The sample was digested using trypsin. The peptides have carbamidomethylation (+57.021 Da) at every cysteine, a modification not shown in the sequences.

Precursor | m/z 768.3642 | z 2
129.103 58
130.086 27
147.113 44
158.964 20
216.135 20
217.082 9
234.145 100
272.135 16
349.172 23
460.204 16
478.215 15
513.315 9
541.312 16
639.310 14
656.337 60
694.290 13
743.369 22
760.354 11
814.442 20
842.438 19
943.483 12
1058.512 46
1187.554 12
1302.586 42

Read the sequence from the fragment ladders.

The neutral mass is 1534.714 Da for the 2+ precursor at m/z 768.3642.

Reading from the C-terminal end, the y series starts at water plus a proton (19.018):
y1 147.113: +128.095 = K
y2 234.145: +87.032 = S
y3 349.172: +115.027 = D
y4 478.215: +129.043 = tentatively E
y6 694.290: +216.075 = a gap (could be D + T, or E + S, in either order)
Interval from the last y ion to the full peptide (MH+): 841.43 = an unresolved gap

b ladder (N-terminus first), start = proton (1.007):
b2 272.135: +271.128 = a gap (could be D + R, in either order)
b? 541.312: +269.177 = a gap (could be L/I + R, in either order)
b? 656.337: +115.025 = D
b? 743.369: +87.032 = S
b? 842.438: +99.069 = V
b? 943.483: +101.045 = T
b? 1058.512: +115.029 = D
b? 1187.554: +129.042 = tentatively E
b? 1302.586: +115.032 = D
Gap between the last b ion and the whole peptide (MH+, less water): 215.12 = a gap (could be K + S, in either order)

Result: [gap 271.128][gap 269.177]DSVTD[gap 129.042]DSK, incomplete where a mass is shown.

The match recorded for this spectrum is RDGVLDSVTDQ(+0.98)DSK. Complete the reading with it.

RD accounts for the 271.128 gap (calc. 271.128).
GVL accounts for the 269.177 gap (calc. 269.174).
Q(+0.98) accounts for the 129.042 gap (calc. 129.043).
Total: 1534.711 Da calculated, 1534.714 Da from the precursor.

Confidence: 0.99
Peak assignments: 129.103 [y1-H2O], 130.086 [y1-NH3], 147.113 [y1], 216.135 [y2-H2O], 217.082 [int TD], 234.145 [y2], 272.135 [b2], 349.172 [y3], 460.204 [y4-H2O], 478.215 [y4], 513.315 [a5], 541.312 [b5], 639.310 [b6-NH3], 656.337 [b6], 694.290 [y6], 743.369 [b7], 814.442 [a8], 842.438 [b8], 943.483 [b9], 1058.512 [b10], 1187.554 [b11], 1302.586 [b12]